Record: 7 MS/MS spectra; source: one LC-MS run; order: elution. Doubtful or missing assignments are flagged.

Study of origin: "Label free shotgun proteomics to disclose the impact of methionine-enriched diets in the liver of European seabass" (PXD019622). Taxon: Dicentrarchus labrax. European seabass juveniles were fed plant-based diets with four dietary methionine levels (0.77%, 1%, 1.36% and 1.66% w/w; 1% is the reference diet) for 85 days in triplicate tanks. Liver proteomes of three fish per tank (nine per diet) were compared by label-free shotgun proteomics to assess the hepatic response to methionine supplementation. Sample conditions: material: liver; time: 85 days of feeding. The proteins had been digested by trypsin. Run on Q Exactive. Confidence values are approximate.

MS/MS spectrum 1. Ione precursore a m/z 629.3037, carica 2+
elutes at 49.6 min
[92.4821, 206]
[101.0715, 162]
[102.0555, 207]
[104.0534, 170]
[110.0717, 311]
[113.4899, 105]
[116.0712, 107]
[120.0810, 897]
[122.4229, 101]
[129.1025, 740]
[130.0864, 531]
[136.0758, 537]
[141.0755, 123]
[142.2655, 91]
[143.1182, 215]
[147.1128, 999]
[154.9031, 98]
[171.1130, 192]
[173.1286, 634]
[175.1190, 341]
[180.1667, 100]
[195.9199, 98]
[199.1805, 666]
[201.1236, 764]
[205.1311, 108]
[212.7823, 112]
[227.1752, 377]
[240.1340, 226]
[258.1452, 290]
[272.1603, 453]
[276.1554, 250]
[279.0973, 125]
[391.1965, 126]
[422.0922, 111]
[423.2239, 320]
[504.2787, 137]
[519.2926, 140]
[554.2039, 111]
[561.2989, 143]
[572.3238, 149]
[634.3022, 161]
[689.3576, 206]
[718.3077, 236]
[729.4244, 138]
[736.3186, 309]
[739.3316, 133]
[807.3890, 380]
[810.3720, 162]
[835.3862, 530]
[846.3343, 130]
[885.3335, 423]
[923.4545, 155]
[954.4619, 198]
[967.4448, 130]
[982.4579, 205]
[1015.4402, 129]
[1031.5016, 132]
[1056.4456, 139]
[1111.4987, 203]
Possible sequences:
1) RNC[+57.0215]FASVFEK, 60%
Peak labels: 102.0555 -> immonium E; 120.0810 -> immonium F; 129.1025 -> y1-H2O; 130.0864 -> y1-NH3; 147.1128 -> y1; 258.1452 -> y2-H2O; 276.1554 -> y2; 423.2239 -> y3; 504.2787 -> y4-H2O; 718.3077 -> b6-H2O; 736.3186 -> b6; 807.3890 -> a7; 835.3862 -> b7; 954.4619 -> a8; 982.4579 -> b8; 1111.4987 -> b9

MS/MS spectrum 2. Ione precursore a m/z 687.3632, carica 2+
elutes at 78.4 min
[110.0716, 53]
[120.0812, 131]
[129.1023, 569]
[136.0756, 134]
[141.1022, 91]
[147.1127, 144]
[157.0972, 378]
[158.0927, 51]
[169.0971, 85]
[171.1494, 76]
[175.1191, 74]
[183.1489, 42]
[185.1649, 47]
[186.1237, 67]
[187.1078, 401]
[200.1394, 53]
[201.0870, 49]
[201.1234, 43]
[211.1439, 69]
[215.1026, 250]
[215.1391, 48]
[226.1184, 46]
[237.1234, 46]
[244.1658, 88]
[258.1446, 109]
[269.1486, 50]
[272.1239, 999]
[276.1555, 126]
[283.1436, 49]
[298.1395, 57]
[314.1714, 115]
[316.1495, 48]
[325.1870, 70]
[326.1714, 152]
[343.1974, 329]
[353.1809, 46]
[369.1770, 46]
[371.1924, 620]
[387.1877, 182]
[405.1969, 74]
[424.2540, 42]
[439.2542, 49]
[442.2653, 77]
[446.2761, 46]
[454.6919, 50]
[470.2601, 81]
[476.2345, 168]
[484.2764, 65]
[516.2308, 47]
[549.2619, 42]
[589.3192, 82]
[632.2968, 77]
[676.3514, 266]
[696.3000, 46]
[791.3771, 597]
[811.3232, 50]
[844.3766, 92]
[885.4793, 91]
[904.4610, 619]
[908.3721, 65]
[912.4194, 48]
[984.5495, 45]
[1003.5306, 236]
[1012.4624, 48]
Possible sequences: none found

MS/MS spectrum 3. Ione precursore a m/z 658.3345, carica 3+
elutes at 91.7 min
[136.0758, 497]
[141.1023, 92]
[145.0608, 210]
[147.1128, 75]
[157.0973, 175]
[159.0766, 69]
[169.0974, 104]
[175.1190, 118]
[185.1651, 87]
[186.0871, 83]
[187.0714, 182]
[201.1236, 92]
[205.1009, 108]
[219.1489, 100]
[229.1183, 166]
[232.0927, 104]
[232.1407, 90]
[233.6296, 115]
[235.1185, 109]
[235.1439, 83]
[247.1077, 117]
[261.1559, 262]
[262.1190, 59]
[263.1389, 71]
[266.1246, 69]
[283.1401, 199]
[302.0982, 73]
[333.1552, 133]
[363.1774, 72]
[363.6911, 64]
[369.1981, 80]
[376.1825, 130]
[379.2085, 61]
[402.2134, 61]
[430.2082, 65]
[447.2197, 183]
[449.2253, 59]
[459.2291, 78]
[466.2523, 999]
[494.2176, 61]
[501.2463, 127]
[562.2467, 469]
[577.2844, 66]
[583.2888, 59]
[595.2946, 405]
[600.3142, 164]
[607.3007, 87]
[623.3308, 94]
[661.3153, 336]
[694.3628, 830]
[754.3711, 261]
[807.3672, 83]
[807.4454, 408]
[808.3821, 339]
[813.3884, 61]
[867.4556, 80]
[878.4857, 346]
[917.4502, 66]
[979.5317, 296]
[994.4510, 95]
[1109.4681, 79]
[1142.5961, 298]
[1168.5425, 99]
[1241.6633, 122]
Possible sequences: none found

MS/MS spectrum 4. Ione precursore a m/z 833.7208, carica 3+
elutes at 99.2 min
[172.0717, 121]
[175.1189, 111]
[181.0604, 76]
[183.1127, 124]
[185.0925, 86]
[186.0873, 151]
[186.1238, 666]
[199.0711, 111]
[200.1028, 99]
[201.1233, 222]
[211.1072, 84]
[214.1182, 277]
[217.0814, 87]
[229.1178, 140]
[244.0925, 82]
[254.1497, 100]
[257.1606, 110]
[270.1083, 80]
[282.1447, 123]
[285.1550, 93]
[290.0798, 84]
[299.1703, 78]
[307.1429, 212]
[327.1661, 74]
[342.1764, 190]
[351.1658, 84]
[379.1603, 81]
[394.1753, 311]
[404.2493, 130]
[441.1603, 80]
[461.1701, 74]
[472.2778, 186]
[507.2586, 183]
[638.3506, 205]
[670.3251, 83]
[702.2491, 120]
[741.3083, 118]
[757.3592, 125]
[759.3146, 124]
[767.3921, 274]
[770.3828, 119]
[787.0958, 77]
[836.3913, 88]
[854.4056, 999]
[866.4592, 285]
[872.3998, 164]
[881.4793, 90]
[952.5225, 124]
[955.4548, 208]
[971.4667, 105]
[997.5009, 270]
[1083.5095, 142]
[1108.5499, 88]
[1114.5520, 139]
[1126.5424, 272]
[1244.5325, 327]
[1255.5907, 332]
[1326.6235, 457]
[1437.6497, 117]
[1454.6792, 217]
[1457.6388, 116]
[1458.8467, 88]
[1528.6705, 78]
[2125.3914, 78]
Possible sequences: no reliable match

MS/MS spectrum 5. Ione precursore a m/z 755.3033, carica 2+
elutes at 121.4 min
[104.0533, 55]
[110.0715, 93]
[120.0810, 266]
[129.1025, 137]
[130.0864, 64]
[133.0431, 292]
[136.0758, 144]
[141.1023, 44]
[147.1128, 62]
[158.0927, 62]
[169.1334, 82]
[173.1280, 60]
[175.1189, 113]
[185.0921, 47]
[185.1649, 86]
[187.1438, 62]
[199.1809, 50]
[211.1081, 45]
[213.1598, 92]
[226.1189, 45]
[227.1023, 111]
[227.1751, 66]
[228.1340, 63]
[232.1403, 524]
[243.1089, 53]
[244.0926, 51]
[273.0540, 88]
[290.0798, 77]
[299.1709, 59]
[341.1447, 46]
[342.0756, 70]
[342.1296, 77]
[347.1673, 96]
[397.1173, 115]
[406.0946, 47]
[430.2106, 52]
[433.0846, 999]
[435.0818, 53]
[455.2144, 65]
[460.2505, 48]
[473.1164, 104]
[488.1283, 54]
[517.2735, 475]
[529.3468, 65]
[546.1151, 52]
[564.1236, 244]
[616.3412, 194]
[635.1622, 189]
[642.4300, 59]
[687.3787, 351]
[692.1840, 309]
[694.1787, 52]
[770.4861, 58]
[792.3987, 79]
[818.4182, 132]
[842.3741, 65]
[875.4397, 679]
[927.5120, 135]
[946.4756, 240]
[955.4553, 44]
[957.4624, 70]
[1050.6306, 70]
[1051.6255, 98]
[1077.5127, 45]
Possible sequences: no peptide assigned

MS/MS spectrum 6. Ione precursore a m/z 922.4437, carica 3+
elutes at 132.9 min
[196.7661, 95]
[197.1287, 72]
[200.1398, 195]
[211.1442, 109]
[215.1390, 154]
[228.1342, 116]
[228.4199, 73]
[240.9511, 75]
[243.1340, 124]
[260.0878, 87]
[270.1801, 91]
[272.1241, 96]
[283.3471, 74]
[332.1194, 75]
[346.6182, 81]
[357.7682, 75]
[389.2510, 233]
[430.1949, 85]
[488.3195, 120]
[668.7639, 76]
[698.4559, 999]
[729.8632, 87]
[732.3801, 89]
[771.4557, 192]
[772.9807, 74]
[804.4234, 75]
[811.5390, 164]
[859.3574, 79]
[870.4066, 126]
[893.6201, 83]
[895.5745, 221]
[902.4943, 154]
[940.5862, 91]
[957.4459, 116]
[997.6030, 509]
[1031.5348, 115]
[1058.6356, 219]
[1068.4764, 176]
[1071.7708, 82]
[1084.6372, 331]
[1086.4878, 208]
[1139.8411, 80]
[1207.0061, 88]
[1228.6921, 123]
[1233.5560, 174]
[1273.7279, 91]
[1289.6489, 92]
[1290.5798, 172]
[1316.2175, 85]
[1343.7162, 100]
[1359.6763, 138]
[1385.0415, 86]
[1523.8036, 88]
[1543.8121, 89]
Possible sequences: unassigned

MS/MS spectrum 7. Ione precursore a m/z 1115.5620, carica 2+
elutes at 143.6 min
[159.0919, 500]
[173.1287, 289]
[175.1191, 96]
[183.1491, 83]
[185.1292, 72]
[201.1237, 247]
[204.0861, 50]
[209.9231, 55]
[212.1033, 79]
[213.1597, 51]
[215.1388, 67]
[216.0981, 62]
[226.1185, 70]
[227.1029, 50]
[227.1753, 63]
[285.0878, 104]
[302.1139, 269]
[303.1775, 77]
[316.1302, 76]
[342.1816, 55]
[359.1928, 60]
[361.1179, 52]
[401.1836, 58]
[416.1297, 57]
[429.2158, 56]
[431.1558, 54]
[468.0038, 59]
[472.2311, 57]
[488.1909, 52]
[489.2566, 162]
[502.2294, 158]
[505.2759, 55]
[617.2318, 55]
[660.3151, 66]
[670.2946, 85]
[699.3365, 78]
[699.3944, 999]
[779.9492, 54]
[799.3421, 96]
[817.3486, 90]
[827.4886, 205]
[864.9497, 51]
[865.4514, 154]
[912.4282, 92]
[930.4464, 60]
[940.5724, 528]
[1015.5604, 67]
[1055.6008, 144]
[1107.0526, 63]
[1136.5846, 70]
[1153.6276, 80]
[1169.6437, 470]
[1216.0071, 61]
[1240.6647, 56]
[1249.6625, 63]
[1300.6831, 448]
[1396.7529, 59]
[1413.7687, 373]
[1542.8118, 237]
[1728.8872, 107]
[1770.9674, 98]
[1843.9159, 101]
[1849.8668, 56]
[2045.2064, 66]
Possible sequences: unknown